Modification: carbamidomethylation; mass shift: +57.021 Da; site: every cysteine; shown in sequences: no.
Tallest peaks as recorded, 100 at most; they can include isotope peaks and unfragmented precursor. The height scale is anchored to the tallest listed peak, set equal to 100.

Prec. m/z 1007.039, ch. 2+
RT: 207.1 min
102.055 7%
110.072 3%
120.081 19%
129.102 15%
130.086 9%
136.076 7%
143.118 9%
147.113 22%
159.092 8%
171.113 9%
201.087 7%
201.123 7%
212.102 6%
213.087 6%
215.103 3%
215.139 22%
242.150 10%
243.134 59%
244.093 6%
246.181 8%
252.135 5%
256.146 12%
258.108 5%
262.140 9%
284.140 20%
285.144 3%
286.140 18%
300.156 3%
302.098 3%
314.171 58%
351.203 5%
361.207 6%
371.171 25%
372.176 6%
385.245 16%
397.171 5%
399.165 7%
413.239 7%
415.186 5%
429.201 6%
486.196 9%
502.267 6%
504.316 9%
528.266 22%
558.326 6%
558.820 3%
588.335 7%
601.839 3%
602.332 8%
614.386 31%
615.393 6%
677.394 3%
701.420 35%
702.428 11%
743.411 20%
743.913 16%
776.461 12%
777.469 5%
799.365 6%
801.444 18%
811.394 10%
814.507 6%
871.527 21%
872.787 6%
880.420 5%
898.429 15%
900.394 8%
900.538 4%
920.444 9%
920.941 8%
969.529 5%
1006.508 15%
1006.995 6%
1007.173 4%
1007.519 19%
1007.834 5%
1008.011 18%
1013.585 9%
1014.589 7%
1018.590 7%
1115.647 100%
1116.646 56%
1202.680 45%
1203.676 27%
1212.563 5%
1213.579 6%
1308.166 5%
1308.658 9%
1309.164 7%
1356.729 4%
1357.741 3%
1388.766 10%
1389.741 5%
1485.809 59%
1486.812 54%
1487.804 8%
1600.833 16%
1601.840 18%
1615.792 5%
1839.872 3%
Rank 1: LEAVDPWSPFGISPATVVK
Match probability: 0.99
Modified residues: none
Share of listed intensity explained: 76%
Bond coverage: 14 of 18
Protein: Scm-like with four MBT domains protein 1 (SFMBT1, Q9UHJ3)
Protein positions: 281-299
Protein's organism: Homo sapiens
Peak annotations: 147.113 (y1+) | 246.181 (y2+) | 614.386 (y6+) | 701.420 (y7+) | 814.507 (y8+) | 871.527 (y9+) | 1018.590 (y10+) | 1115.647 (y11+) | 558.326 (y11++) | 1202.680 (y12+) | 601.839 (y12++) | 1388.766 (y13+) | 1485.809 (y14+) | 743.411 (y14++) | 1600.833 (y15+) | 243.134 (b2+) | 314.171 (b3+) | 413.239 (b4+) | 528.266 (b5+) | 811.394 (b7+) | 898.429 (b8+) | 129.102 (y1-H2O+) | 130.086 (y1-NH3+) | 880.420 (b8-H2O+) | 215.139 (a2+) | 385.245 (a4+) | 143.118 (int. AV-CO) | 171.113 (int. AV) | 201.087 (int. EA) | 201.123 (int. IS) | 213.087 (int. DP) | 215.103 (int. VD) | 256.146 (int. PW-CO) | 284.140 (int. PW) | 286.140 (int. AVD) | 300.156 (int. EAV) | 371.171 (int. PWS) | 399.165 (int. DPW) | 486.196 (int. DPWS) | 502.267 (int. PFGIS) | 102.055 (Imm-E) | 120.081 (Imm-F) | 159.092 (Imm-W) | 285.144 (int. PW 13C) | 372.176 (int. PWS 13C) | 615.393 (y6+ 13C) | 702.428 (y7+ 13C) | 743.913 (y14++ 13C) | 1116.646 (y11+ 13C) | 1203.676 (y12+ 13C) | 1486.812 (y14+ 13C) | 1487.804 (y14+ 13C2) | 1601.840 (y15+ 13C)

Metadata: The material is from Homo sapiens. Recorded for this sample: method: Q Exactive, LC-MS/MS. Proteins were proteolysed with trypsin. Note that fragmentation was by HCD.